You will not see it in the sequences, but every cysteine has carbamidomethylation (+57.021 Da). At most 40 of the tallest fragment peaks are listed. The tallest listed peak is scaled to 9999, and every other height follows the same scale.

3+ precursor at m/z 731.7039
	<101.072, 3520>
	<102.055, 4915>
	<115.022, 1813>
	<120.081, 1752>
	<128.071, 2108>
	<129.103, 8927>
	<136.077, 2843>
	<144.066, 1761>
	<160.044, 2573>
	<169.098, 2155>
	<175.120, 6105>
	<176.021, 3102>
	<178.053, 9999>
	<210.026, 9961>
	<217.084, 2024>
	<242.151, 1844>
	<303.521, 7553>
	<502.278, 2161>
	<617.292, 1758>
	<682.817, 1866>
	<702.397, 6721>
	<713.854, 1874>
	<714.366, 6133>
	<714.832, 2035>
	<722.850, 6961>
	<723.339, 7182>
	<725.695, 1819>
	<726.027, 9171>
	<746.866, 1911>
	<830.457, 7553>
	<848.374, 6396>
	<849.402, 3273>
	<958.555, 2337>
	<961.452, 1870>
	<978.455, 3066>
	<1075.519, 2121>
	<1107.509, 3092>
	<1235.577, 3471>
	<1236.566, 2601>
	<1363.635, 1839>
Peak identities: y_1 175.120, y_4 502.278, y_6 702.397, y_7 830.457, y_8 958.555, b_2 217.084, b_7 849.402, b_8 978.455, b_9 1107.509, b_10 1235.577, b_11 1363.635, b_8-NH3 961.452, precursor-H2O^3 725.695, precursor-NH3^3 726.027, Q immonium 101.072, E immonium 102.055, F immonium 120.081
Suggested sequence: SESERFLEEQKQSLQQAR
Reliability: 99%
Theoretical neutral mass: 2192.0822 Da
Precursor error: +3.5 ppm
Intensity explained: 40%
Cleavages seen: 9 of 17
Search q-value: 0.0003
Precursor neutral mass: 2192.090 Da

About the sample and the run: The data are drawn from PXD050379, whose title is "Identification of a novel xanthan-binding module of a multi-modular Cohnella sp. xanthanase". Biological source: Cohnella sp. Protein digestion was performed with trypsin. Fragmentation: HCD; instrument: Q Exactive HF.